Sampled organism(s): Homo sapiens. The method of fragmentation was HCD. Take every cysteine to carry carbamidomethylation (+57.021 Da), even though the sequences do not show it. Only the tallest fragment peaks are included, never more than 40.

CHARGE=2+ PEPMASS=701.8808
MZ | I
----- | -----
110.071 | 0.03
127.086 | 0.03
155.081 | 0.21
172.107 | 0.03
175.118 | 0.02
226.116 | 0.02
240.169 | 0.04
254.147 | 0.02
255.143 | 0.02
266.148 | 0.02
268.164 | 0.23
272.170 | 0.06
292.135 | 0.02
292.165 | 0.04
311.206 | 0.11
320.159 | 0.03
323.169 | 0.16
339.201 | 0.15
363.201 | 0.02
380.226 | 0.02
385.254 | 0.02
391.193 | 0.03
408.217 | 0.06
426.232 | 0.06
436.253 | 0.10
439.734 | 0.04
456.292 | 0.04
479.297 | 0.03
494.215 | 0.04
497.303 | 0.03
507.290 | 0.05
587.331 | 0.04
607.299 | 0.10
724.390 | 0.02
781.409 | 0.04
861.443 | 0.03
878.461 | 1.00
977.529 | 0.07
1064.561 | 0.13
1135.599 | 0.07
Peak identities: 110.071 (Imm-H); 127.086 (a2); 155.081 (b2); 175.118 (y1); 240.169 (a3); 254.147 (internal VPG); 255.143 (y2-NH3); 268.164 (b3); 272.170 (y2); 311.206 (a4); 339.201 (b4); 385.254 (y3); 426.232 (b5); 439.734 (y8^2+); 456.292 (y4); 494.215 (internal PGHMA); 507.290 (b6-H2O); 587.331 (y5); 607.299 (internal PGHMAL); 724.390 (y6); 781.409 (y7); 861.443 (y8-NH3); 878.461 (y8); 977.529 (y9); 1064.561 (y10); 1135.599 (y11)
Possible sequences:
- PGLASVPGHMALPR	0.99
Mods: none | Formula: C62H103N19O16S | Mass error: -5.7 ppm | Intensity explained: 81% | From protein: Fos-related antigen 2 (FOSL2, P15408) | Precursor neutral mass: 1401.747 Da | Residues the ladder does not order: P1-G2